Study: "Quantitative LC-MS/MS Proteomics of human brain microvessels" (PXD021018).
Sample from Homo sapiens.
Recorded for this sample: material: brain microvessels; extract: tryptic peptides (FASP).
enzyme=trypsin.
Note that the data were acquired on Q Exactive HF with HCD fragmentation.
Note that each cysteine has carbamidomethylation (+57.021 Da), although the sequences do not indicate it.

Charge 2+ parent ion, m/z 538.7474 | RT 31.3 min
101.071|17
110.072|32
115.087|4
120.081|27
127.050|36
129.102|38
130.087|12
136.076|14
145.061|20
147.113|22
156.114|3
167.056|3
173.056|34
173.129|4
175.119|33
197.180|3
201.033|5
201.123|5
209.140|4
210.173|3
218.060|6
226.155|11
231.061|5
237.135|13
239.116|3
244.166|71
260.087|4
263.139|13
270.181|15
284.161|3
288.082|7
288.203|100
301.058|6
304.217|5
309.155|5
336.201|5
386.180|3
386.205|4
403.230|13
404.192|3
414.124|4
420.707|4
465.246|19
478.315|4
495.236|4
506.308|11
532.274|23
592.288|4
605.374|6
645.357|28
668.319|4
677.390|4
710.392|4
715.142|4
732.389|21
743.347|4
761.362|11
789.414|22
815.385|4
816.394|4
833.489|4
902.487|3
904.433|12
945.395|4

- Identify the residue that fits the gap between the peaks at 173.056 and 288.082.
  gap=115.026; residue=aspartate (D); residue mass=115.027

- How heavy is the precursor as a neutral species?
  Evaluating 2 × (m/z − 1.00728) gives 1075.480 Da.

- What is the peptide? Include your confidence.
  GDDGSLEDIR [almost certain]

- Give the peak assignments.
  175.119 (y1) | 288.203 (y2) | 403.230 (y3) | 532.274 (y4) | 645.357 (y5) | 732.389 (y6) | 789.414 (y7) | 904.433 (y8) | 173.056 (b2) | 288.082 (b3) | 386.205 (y3-NH3) | 414.124 (b5-H2O) | 145.061 (a2) | 260.087 (a3)

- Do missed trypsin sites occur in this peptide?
  Zero.

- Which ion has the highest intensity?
  The ion y2 gives the peak at m/z 288.203; it corresponds to the last 2 residues (IR), charge 1+.